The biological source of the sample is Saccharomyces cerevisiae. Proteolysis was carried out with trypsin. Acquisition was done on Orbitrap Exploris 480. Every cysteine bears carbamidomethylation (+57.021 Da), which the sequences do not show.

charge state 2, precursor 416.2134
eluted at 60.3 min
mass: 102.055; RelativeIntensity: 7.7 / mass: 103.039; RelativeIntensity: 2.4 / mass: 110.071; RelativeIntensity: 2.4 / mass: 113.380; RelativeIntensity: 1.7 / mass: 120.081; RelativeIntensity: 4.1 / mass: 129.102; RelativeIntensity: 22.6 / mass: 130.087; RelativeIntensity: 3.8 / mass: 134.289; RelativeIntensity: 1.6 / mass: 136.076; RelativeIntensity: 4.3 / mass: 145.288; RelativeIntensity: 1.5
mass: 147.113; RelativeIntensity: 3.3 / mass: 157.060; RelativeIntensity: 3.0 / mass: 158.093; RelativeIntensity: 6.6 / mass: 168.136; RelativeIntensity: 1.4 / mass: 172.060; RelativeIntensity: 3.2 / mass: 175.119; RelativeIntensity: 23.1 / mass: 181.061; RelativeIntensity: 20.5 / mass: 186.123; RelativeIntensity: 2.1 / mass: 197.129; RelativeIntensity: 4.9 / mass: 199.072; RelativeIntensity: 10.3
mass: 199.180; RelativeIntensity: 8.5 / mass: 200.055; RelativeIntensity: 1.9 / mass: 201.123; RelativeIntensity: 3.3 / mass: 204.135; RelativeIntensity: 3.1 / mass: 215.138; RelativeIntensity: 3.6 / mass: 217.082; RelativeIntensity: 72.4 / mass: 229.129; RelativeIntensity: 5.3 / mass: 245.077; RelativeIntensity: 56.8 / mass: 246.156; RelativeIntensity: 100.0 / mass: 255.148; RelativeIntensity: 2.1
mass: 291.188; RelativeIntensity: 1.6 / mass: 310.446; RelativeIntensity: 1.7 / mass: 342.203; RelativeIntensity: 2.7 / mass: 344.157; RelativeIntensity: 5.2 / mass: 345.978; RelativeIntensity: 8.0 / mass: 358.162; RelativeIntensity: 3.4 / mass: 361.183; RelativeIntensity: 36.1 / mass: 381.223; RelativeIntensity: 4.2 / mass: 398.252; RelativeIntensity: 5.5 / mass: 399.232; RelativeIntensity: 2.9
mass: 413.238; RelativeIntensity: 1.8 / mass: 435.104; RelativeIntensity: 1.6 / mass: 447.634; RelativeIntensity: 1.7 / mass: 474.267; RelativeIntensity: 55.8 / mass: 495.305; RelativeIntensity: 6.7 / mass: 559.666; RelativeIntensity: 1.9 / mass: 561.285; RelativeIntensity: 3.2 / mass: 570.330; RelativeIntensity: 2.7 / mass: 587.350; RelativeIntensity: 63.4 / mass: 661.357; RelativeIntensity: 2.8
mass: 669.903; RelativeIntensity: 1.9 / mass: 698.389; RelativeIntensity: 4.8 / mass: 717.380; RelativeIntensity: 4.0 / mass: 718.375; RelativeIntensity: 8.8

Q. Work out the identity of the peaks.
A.
m/z 175.119: y_1+ +R
m/z 246.156: y_2+ +A
m/z 361.183: y_3+ +D
m/z 474.267: y_4+ +L
m/z 587.350: y_5+ +L
m/z 245.077: b_2+ +DE
m/z 358.162: b_3+ +L
m/z 158.093: y_1-NH3+
m/z 229.129: y_2-NH3+
m/z 344.157: y_3-NH3+
m/z 570.330: y_5-NH3+
m/z 698.389: y_6-H2O+
m/z 217.082: a_2+
m/z 342.203: int(LLD)
m/z 413.238: int(LLDA)
m/z 102.055: E immonium

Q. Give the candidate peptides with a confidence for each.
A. DELLDAR
How sure: firm, 99%
Other candidates: none in contention

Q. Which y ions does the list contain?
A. y1, y2, y3, y4 and y5.

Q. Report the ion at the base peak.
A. The identity of the m/z 246.156 peak is y_2+: the last 2 residues (AR), charge 1+.

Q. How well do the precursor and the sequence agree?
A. The deviation from the calculated m/z of 416.2140 is -1.4 ppm.